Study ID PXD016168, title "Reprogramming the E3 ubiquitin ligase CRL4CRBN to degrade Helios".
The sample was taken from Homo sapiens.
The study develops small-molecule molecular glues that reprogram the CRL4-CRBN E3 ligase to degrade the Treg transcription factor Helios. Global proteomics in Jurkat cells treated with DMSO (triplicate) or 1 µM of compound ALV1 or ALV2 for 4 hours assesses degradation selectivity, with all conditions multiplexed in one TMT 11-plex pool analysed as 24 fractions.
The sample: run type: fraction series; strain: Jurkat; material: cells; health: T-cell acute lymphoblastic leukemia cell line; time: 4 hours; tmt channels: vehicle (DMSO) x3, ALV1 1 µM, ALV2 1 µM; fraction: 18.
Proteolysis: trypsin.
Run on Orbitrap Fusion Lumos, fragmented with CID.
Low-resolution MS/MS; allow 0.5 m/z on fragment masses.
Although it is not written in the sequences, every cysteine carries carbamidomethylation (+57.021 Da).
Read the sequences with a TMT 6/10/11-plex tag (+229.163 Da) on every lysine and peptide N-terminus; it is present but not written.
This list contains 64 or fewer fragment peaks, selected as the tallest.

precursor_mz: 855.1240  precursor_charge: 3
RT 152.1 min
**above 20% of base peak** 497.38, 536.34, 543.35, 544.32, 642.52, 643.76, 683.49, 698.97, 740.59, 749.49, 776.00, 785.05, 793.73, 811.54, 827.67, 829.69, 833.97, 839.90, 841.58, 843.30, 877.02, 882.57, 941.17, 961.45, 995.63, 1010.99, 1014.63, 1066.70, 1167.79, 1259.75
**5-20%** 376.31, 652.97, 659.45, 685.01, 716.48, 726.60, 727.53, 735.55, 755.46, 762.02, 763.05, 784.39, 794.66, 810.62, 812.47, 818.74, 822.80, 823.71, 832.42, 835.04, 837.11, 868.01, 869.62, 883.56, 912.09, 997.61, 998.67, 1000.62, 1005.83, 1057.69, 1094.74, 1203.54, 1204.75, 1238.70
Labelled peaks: 376.31: y1 | 536.34: y2 | 652.97: y9^2 | 683.49: y3 | 698.97: b11^2 | 716.48: b5 | 740.59: b12-H2O^2 | 749.49: b12^2 | 776.00: b13-H2O^2 | 785.05: b13^2 | 810.62: y12^2 | 811.54: y4 | 812.47: y4 isotope | 829.69: b6 | 841.58: b14^2 | 868.01: y13^2 or b15-H2O^2 | 877.02: b15^2 | 882.57: y5 | 883.56: y5 isotope | 941.17: b16^2 | 995.63: y6 | 1005.83: b17-H2O^2 | 1010.99: y16^2 | 1014.63: b17^2 | 1057.69: b8 | 1066.70: y7 | 1094.74: b18^2 | 1167.79: y8 | 1259.75: b10
Peptide matches: {"ISNTAIS(+27.99)ISDHTALAQFCK": "70%", "ISNTAISIS(+27.99)DHTALAQFCK": "20%"}
Localization is not certain.
From protein: Trifunctional purine biosynthetic protein adenosine-3 (GART, P22102)
Residues: 45-63
Neutral mass: 2562.350 Da